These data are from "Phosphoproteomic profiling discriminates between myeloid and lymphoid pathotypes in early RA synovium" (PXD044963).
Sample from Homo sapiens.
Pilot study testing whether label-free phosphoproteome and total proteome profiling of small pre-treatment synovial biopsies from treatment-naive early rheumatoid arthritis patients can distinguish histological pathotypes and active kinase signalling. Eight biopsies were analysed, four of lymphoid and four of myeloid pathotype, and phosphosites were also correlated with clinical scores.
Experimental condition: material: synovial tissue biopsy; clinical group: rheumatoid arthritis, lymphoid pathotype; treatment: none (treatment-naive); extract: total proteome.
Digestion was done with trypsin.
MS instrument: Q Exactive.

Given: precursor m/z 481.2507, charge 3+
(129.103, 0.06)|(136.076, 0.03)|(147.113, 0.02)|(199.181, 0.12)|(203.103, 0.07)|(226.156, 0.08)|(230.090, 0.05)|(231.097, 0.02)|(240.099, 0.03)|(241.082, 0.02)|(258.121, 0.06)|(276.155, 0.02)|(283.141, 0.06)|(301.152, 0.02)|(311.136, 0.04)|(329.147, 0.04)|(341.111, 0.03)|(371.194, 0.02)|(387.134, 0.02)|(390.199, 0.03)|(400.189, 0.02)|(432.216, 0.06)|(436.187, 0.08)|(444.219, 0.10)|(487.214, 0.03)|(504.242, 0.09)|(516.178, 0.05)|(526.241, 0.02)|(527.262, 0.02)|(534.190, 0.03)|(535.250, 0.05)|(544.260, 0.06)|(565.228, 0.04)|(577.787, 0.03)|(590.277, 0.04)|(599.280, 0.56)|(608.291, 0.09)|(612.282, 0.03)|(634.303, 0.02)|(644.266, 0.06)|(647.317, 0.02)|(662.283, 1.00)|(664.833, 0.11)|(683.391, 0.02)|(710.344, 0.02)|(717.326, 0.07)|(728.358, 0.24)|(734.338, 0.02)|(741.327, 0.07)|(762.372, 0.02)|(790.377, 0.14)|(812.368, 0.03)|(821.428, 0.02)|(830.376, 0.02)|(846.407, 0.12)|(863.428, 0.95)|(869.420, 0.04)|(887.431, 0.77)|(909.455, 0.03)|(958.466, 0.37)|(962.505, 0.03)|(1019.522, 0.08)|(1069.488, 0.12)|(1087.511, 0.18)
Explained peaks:
147.113,y1
276.155,y2
436.187,y3
565.228,y4
662.283,y5
790.377,y6
887.431,y7
444.219,y7 2+
958.466,y8
1087.511,y9
544.260,y9 2+
608.291,y10 2+
664.833,y11 2+
129.103,y1-H2O
644.266,y5-H2O
869.420,y7-H2O
535.250,y9-H2O 2+
599.280,y10-H2O 2+
199.181,a2
226.156,internal PK
311.136,internal QEA-H2O
329.147,internal QEA
371.194,internal IQE
387.134,internal PEC[Carbamidomethyl]
516.178,internal PEC[Carbamidomethyl]E
612.282,internal PKPEC[Carbamidomethyl]
741.327,internal PKPEC[Carbamidomethyl]E
Candidate sequences:
- LIQEAPKPEC[Carbamidomethyl]EK [0.99]
Monoisotopic mass: 1440.7283 Da | Mass error: +1.4 ppm | Matched intensity: 62% | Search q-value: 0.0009 | Precursor neutral mass: 1440.730 Da